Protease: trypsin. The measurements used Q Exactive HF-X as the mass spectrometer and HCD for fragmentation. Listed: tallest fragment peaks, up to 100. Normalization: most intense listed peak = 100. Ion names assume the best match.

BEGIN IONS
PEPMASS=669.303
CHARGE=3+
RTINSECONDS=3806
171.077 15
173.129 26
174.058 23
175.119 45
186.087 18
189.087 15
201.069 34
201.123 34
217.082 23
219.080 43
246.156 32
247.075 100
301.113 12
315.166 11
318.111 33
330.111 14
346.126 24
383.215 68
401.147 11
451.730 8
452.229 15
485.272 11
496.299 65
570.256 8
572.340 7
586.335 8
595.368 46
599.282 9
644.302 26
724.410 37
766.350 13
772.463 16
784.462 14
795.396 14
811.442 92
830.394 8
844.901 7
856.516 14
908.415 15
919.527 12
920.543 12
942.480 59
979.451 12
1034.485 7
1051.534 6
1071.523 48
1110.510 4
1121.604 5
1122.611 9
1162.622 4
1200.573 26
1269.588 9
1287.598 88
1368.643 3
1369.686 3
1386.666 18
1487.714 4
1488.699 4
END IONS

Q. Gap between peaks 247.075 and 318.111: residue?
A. With a residue mass of 71.037, alanine (A) matches the gap of 71.036.

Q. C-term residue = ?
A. R (arginine).

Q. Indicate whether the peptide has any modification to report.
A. No, none to report.

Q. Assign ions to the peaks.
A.
y1 175.119
y2 246.156
y3 383.215
y4 496.299
y5 595.368
y6 724.410
y7 811.442
y8 942.480
y9 1071.523
y10 1200.573
y11 1287.598
y11++ 644.302
y12 1386.666
y13 1487.714
y15++ 844.901
b2 247.075
b3 318.111
y11-H2O 1269.588
a2 219.080
int(ST-H2O) 171.077
int(TV-CO) 173.129
int(AN) 186.087
int(ST) 189.087
int(TV) 201.123
int(SE) 217.082
int(DAN) 301.113
int(SEE) 346.126

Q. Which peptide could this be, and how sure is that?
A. MDANSTVSEEMSEVIHAR
Estimated confidence: firm, 99%

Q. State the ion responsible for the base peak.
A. The ion at m/z 247.075 is b2, corresponding to the first 2 residues (MD), charge 1+.

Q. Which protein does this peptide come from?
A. Origin recognition complex subunit 3 (Orc3, Q9JK30), residues 666 to 683.

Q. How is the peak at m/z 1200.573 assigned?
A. The m/z 1200.573 peak is y10, meaning the last 10 residues (EEMSEVIHAR), charge 1+.